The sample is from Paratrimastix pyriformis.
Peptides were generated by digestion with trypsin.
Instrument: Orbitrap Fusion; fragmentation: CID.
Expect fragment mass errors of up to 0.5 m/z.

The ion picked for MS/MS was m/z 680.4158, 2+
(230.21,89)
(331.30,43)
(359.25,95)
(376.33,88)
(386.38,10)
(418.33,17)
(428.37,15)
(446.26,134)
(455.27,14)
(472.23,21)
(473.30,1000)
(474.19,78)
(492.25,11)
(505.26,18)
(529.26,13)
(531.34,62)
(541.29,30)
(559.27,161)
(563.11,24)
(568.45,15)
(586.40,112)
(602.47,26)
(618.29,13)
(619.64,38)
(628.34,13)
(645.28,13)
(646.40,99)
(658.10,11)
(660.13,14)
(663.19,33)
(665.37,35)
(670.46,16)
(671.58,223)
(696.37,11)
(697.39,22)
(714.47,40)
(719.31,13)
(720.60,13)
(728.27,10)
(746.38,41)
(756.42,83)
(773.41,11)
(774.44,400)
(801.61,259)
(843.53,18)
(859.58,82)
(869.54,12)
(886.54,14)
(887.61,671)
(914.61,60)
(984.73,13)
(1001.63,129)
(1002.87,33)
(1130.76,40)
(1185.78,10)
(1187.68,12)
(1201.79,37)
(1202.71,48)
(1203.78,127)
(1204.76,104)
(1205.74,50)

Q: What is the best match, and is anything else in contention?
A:
- (+229.16)-ESISQIPK(+229.16) (very high, 99%)

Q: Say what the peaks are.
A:
y1	376.33
y2	473.30
y3	586.40
y4	714.47
y5	801.61
y6	914.61
y7	1001.63
b1	359.25
b2	446.26
b3	559.27
b4	646.40
b5	774.44
b6	887.61
y4-NH3	697.39
b3-H2O	541.29
b5-H2O	756.42
a1	331.30
a3	531.34
a5	746.38
a6	859.58
prec-H2O^2	671.58
y2+i	474.19

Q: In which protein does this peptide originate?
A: Phosphotransferase (A0SNW7), residues 219 to 226 (not unique: other genes encoding it, 1).

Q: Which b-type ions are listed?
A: b1, b2, b3, b4, b5 and b6.

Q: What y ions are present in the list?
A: y1, y2, y3, y4, y5, y6 and y7.